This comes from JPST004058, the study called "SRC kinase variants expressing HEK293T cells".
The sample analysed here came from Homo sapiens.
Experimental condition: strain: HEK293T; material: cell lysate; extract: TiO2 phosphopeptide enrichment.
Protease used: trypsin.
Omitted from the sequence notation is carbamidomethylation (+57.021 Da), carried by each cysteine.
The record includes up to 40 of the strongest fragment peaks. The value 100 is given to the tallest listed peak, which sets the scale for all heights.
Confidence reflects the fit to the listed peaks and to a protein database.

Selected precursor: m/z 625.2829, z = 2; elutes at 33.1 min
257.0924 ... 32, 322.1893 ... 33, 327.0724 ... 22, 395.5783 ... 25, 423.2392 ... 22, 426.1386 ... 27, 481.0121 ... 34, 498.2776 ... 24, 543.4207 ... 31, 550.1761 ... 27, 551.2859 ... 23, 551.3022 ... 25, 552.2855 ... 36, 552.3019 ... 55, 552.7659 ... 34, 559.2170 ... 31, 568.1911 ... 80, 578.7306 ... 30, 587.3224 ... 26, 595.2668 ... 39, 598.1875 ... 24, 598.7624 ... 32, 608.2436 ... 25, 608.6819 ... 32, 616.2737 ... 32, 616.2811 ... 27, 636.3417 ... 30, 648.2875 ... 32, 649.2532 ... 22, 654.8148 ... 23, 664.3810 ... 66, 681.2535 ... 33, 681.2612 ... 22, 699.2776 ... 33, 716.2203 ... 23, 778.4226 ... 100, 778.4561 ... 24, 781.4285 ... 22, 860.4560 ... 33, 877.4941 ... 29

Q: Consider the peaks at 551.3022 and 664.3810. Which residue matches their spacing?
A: With a residue mass of 113.0841, leucine or isoleucine (L/I) matches the gap of 113.0788.

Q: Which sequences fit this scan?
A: EY[Phospho]VNIQTFR
How sure: very strong

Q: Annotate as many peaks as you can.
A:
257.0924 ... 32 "none", 322.1893 ... 33 "y2", 327.0724 ... 22 "none", 395.5783 ... 25 "none", 423.2392 ... 22 "y3", 426.1386 ... 27 "none", 481.0121 ... 34 "none", 498.2776 ... 24 "none", 543.4207 ... 31 "none", 550.1761 ... 27 "none", 551.2859 ... 23 "none", 551.3022 ... 25 "y4", 552.2855 ... 36 "none", 552.3019 ... 55 "none", 552.7659 ... 34 "none", 559.2170 ... 31 "none", 568.1911 ... 80 "none", 578.7306 ... 30 "none", 587.3224 ... 26 "none", 595.2668 ... 39 "none", 598.1875 ... 24 "none", 598.7624 ... 32 "none", 608.2436 ... 25 "none", 608.6819 ... 32 "none", 616.2737 ... 32 "none", 616.2811 ... 27 "parent-18(2+)", 636.3417 ... 30 "none", 648.2875 ... 32 "none", 649.2532 ... 22 "none", 654.8148 ... 23 "none", 664.3810 ... 66 "y5", 681.2535 ... 33 "none", 681.2612 ... 22 "b5-18", 699.2776 ... 33 "b5", 716.2203 ... 23 "none", 778.4226 ... 100 "y6", 778.4561 ... 24 "none", 781.4285 ... 22 "none", 860.4560 ... 33 "none", 877.4941 ... 29 "y7"

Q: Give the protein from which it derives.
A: Inositol polyphosphate 5-phosphatase OCRL (OCRL, Q01968), residues 233 to 241.

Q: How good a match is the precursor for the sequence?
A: The calculated m/z comes out at 625.2843, for an error of -2.2 ppm.